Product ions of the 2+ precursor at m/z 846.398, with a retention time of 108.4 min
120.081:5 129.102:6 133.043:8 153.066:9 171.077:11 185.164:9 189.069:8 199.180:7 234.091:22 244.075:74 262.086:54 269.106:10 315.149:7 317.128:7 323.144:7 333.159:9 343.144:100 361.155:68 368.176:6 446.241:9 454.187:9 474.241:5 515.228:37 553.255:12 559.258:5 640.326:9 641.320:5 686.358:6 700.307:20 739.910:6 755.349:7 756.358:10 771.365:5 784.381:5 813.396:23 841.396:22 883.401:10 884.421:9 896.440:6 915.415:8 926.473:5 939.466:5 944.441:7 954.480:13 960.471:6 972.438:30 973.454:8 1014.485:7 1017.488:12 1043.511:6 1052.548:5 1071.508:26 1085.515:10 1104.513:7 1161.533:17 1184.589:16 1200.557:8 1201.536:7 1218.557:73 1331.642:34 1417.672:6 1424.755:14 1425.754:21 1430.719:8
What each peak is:
ion	m/z
imm. F	120.081
a1	133.043
a2	234.091
b2-H2O	244.075
b2	262.086
int. HM	269.106
int. GQH	323.144
a3	333.159
b3-H2O	343.144
b3	361.155
int. HMV	368.176
a4	446.241
int. GQHM	454.187
b4	474.241
y4	515.228
y6	700.307
y7	813.396
y8	960.471
y9	1017.488
y10	1104.513
y11	1161.533
y12-H2O	1200.557
y12-NH3	1201.536
y12	1218.557
y13	1331.642
y14	1430.719
Proposed peptide: C(+57.02)TVIGGSGFLGQHMVE - 99%
Modified residues: carbamidomethylation on C1
Intensity explained: 64%
Backbone bonds with an ion: 10 of 15
Organism: Homo sapiens
Precursor neutral mass: 1690.781 Da
Termini: one end was not made by the enzyme
Order not shown by the fragments: C1-T2, G11-Q12, H13-E16

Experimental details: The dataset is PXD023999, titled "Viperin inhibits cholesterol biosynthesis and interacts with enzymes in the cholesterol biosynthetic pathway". Sample organism: Homo sapiens. The study asks how the antiviral protein viperin affects cholesterol biosynthesis and which proteins it binds. FLAG-tagged viperin or empty vector was expressed in HEK293T cells, and anti-FLAG immunoprecipitates were analysed by label-free proteomics in triplicate to define the viperin interactome. Conditions of this sample: strain: HEK293T; material: cells; genotype: 3x-FLAG-viperin overexpression; treatment: anti-FLAG pull-down; extract: anti-FLAG immunoprecipitation. Digestion was done with trypsin. Acquisition details: instrument Orbitrap Fusion, fragmentation HCD.